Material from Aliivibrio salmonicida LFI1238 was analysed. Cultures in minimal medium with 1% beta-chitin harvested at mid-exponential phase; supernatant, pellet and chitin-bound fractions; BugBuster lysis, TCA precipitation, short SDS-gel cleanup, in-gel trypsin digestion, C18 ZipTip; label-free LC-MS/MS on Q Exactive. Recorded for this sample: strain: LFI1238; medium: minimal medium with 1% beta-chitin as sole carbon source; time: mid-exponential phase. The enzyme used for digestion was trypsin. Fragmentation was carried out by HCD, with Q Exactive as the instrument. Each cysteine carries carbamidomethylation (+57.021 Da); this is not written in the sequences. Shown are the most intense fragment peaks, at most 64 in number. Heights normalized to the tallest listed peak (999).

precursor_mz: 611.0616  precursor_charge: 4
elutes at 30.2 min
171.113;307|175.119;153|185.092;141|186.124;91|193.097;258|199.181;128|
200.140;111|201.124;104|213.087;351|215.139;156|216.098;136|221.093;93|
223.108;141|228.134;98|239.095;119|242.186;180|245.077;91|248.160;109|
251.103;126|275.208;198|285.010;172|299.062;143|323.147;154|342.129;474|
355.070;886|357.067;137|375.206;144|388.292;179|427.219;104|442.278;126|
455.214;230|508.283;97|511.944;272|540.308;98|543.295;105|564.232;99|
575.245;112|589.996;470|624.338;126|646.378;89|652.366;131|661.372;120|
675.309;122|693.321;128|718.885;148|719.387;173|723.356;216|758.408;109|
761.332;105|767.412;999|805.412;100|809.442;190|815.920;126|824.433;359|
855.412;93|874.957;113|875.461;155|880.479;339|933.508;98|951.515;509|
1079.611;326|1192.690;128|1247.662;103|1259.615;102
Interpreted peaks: 275.21 [y2+ +KK] | 388.29 [y3+ +L] | 646.38 [y5+ +EE] | 809.44 [y6+ +Y] | 880.48 [y7+ +A] | 951.52 [y8+ +A] | 1079.61 [y9+ +K] | 540.31 [y9++] | 1192.69 [y10+ +I] | 661.37 [y11++ +E] | 718.89 [y12++ +D] | 767.41 [y13++ +P] | 511.94 [y13+++] | 824.43 [y14++ +N] | 874.96 [y15++ +T] | 171.11 [b2+ +LG] | 693.32 [b7+] | 933.51 [y8-H2O+] | 652.37 [y11-H2O++] | 758.41 [y13-H2O++] | 815.92 [y14-NH3++] | 575.25 [b6-NH3+] | 675.31 [b7-H2O+] | 185.09 [internal PD-CO] | 193.10 [internal GY-CO] | 200.14 [internal KA] | 213.09 [internal PD] | 216.10 [internal NT] | 221.09 [internal GY] | 223.11 [internal YS-CO] | 242.19 [internal IK] | 245.08 [internal DE] | 251.10 [internal YS] | 342.13 [internal PDE] | 455.21 [internal PDEI] | 719.39 [y12++ 13C] | 875.46 [y15++ 13C]
Shortlist:
1. LGYSGNTTNPDEIKAAYEELKK, 99%
Modified residues: none | Formula: C107H169N27O38 | Monoisotopic mass: 2440.2122 Da | Error: +2.1 ppm | Backbone bonds with an ion: 14 of 21 | Protein's organism: Aliivibrio salmonicida | Precursor neutral mass: 2440.217 Da | Order not shown by the fragments: L1-G2, Y3-T7